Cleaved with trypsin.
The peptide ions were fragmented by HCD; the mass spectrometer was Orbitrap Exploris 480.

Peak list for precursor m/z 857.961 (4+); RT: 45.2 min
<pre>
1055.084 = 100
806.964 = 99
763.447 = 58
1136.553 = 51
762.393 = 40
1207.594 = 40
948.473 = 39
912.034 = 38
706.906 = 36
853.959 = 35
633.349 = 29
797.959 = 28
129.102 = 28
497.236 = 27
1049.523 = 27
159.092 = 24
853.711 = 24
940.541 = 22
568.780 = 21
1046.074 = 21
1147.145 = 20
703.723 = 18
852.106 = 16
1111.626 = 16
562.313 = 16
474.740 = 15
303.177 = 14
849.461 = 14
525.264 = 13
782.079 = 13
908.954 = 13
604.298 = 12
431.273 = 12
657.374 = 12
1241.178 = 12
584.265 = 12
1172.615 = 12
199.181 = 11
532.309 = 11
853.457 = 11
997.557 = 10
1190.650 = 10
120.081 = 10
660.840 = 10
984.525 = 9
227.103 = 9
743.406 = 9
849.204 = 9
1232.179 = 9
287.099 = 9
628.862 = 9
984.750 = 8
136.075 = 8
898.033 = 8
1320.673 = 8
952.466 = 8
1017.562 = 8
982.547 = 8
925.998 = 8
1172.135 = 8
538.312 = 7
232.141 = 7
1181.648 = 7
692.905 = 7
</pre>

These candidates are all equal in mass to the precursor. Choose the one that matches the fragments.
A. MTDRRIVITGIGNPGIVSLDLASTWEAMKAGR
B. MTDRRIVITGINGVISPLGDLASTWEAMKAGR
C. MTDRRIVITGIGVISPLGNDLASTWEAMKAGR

C fits best.

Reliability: 0.99
Peak annotations:
ion	m/z
y2 +GR	232.141
y3 +A	303.177
y4 +K	431.273
y5 +M	562.313
y6 +A	633.349
y7 +E	762.393
y8 +W	948.473
y8²⁺	474.740
y9 +T	1049.523
y9²⁺	525.264
y10 +S	1136.553
y10²⁺	568.780
y11 +A	1207.594
y11²⁺	604.298
y12 +L	1320.673
y12²⁺	660.840
y17²⁺	908.954
y18²⁺ +S	952.466
b11²⁺	628.862
b12²⁺ +G	657.374
b13²⁺ +V	706.906
b14²⁺ +I	763.447
b15²⁺ +S	806.964
b15³⁺	538.312
b17²⁺ +PL	912.034
b18²⁺ +G	940.541
b19²⁺ +N	997.557
b20²⁺ +D	1055.084
b20³⁺	703.723
b21²⁺ +L	1111.626
b22²⁺ +A	1147.145
b23²⁺ +S	1190.650
b24²⁺ +T	1241.178
b15-H2O²⁺	797.959
b20-H2O²⁺	1046.074
b23-H2O²⁺	1181.648
b24-H2O²⁺	1232.179
parent-H2O⁴⁺	853.457
parent-NH3⁴⁺	853.711
internal-GND	287.099
internal-PLGND	497.236
immonium W	159.092
parent-NH3⁴⁺+i	853.959